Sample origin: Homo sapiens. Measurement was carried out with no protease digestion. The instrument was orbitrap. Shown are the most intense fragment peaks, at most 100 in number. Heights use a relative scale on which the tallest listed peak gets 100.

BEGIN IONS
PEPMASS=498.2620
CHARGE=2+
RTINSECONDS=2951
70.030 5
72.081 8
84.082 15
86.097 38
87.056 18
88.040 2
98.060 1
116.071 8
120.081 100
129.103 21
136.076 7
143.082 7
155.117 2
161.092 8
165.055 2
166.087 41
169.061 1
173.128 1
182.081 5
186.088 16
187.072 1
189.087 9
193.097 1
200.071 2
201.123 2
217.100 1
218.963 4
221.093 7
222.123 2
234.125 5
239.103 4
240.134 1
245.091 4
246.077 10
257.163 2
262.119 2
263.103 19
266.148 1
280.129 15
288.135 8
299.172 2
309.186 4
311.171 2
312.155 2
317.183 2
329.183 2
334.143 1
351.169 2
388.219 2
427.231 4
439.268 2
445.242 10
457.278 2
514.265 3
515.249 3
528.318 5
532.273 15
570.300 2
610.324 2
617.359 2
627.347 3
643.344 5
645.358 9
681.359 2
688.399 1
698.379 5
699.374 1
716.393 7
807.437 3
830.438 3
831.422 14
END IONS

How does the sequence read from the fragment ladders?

A precursor at m/z 498.2620 with charge 2+ means a neutral mass of 994.509 Da.

y series read C-terminus first; origin at water plus a proton (19.018):
y1 166.087: +147.069 = F
y2 280.129: +114.042 = N
y3 351.169: +71.040 = A
y? 807.437: +456.268 = a gap that this step does not resolve
From the end of the y ladder to the whole peptide (MH+): 188.08 = a gap (could be G + M, or S + T, in either order)

b ions read from the N-terminal end; the starting point is a proton (1.007):
b2 189.087: +188.080 = a gap (could be G + M, or S + T, in either order)
b3 317.183: +128.096 = K
b4 445.242: +128.059 = Q
b5 532.273: +87.031 = S
b6 645.358: +113.085 = L/I
b7 716.393: +71.035 = A
b8 830.438: +114.045 = N
Mass difference, last b ion to MH+ minus H2O: 147.07 = F

Combined: <gap 188.080>KQSLANF. These steps give only the mass of each gap. Mass does not tell L from I, so L stands for either.

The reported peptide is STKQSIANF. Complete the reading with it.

188.080 = ST (calculated 188.080)
Calculated mass 994.508 Da; observed 994.509 Da.

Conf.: high
Matched peaks: 166.087 (y1 +F), 280.129 (y2 +N), 351.169 (y3 +A), 807.437 (y7), 189.087 (b2 +ST), 317.183 (b3 +K), 445.242 (b4 +Q), 532.273 (b5 +S), 645.358 (b6 +I), 716.393 (b7 +A), 830.438 (b8 +N), 262.119 (y2-H2O), 263.103 (y2-NH3), 334.143 (y3-NH3), 299.172 (b3-H2O), 427.231 (b4-H2O), 514.265 (b5-H2O), 515.249 (b5-NH3), 627.347 (b6-H2O), 698.379 (b7-H2O), 699.374 (b7-NH3), 161.092 (a2), 617.359 (a6), 688.399 (a7), 173.128 (SI-CO internal), 186.088 (AN internal), 201.123 (SI internal), 257.163 (KQ internal), 311.171 (QSI-H2O internal), 329.183 (QSI internal), 457.278 (KQSI internal), 84.082 (K-NH3 immonium), 86.097 (L/I immonium), 87.056 (N immonium), 120.081 (F immonium)